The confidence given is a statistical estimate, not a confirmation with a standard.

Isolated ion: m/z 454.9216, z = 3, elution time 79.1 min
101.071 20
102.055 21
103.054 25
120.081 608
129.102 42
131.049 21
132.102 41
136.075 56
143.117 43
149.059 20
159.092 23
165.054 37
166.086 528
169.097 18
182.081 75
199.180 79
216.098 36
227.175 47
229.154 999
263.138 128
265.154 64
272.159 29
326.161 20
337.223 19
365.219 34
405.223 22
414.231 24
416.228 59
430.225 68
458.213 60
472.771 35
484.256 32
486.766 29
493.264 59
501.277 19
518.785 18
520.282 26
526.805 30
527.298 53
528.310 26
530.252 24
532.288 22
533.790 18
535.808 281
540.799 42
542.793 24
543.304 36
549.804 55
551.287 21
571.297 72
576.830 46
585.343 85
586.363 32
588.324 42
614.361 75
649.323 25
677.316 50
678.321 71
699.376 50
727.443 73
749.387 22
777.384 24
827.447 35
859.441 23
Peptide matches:
1. WRDIKQTGIVF (99%)
Elemental formula: C64H99N17O16 | Precursor error: -1.9 ppm | Explained intensity: 36% | Backbone bonds with an ion: 6 of 10 | Taxon: Homo sapiens | Neutral mass: 1361.743 Da | Order not fixed by the main ion series: W1-D3, K5-Q6, T7-G8
Fragment annotation: y1 at 166.086, y2 at 265.154, b3 at 458.213, b4 at 571.297, b6 at 827.447, b6 2+ at 414.231, b8 2+ at 493.264, b9 2+ at 549.804, b2-NH3 at 326.161, b6-H2O 2+ at 405.223, b8-H2O 2+ at 484.256, b9-H2O 2+ at 540.799, a4 at 543.304, internal TGI at 272.159, imm(Q) at 101.071, imm(F) at 120.081, imm(W) at 159.092

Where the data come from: Species: Homo sapiens. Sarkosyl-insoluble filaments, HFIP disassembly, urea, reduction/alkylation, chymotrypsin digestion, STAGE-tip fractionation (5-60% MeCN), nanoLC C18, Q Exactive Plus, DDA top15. Digest: chymotrypsin. Spectra were recorded on Q Exactive Plus using HCD fragmentation.